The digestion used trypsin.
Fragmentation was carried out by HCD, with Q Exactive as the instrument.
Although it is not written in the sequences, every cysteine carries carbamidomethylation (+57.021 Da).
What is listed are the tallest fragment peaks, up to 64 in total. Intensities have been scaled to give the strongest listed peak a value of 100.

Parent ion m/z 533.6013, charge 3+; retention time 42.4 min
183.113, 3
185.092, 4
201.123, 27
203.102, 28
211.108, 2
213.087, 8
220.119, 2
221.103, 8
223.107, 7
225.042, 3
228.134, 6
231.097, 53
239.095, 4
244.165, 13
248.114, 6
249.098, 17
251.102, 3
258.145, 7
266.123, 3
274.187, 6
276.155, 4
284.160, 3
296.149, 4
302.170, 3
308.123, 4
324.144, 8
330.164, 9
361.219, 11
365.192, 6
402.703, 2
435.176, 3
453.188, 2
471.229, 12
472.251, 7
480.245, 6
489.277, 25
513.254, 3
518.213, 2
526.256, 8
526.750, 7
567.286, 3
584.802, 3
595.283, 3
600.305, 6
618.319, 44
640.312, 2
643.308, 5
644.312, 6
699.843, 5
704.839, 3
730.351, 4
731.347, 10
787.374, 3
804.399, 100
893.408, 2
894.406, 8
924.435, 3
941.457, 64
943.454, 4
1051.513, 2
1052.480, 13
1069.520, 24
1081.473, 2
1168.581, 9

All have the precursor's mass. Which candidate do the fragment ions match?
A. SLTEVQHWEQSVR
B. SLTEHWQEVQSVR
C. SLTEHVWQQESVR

A
Series b and y, matched ions: 13 for A, 8 for B and 8 for C.

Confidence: 99%
Fragment annotation:
y(2): 274.19
y(3): 361.22
y(4): 489.28
y(5): 618.32
y(6): 804.40
y(6)^2: 402.70
y(7): 941.46
y(7)^2: 471.23
y(8): 1069.52
y(9): 1168.58
y(11)^2: 699.84
b(2): 201.12
b(3): 302.17
y(4)-17: 472.25
y(5)-18: 600.31
y(6)-17: 787.37
y(7)-17: 924.44
y(8)-18: 1051.51
y(8)-17: 1052.48
y(8)-18^2: 526.26
y(8)-17^2: 526.75
y(10)-18^2: 640.31
b(2)-18: 183.11
b(3)-18: 284.16
internal TE-28: 203.10
internal TE-18: 213.09
internal VQ: 228.13
internal TE: 231.10
internal QH: 266.12
internal HW-28: 296.15
internal HW: 324.14
internal TEV: 330.16
internal VQH: 365.19
internal HWE-18: 435.18
internal HWE: 453.19